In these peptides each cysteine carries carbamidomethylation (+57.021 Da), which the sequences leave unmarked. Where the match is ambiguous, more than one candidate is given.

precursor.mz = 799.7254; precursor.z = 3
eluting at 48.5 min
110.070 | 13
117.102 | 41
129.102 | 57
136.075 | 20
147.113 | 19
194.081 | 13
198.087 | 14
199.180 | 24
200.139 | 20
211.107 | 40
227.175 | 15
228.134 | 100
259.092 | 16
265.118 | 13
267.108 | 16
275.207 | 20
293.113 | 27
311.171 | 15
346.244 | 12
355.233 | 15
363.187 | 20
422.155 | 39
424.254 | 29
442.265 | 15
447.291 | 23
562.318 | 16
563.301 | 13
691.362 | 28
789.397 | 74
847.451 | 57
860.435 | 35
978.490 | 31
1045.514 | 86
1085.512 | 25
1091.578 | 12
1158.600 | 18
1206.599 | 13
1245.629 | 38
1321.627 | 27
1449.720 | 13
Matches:
1. VQYEEVAEKDDLMGVEDTAKK [confident]
Elemental formula: C102H165N25O39S
Precursor error: +5.3 ppm
Backbone bonds with an ion: 13 of 20
Protein match: Vacuolar protein sorting-associated protein 52 homolog (VPS52, Q8N1B4)
Protein positions: 310-330
Ions assigned: y1+ = 147.113 | y2+ = 275.207 | y3+ = 346.244 | y4+ = 447.291 | y5+ = 562.318 | y6+ = 691.362 | y8+ = 847.451 | y9+ = 978.490 | y10+ = 1091.578 | y11+ = 1206.599 | y12+ = 1321.627 | y13+ = 1449.720 | y19++ = 1085.512 | b2+ = 228.134 | y1-H2O+ = 129.102 | b2-NH3+ = 211.107 | a2+ = 200.139 | internal-EE = 259.092 | internal-YE-CO = 265.118 | internal-YE = 293.113 | internal-YEE = 422.155 | Y immonium = 136.075

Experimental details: Derived from Homo sapiens. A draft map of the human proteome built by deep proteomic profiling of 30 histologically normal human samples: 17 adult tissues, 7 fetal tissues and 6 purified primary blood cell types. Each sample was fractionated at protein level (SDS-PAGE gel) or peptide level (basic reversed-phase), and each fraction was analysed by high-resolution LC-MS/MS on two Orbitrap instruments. Experimental condition: clinical group: histologically normal; time: adult; material: CD8+ T cells; extract: basic reversed-phase peptide fractionation; method: basic reversed-phase fractionation, LTQ Orbitrap Elite; fraction: 19. Protein digestion was performed with trypsin. Precursors were fragmented using HCD.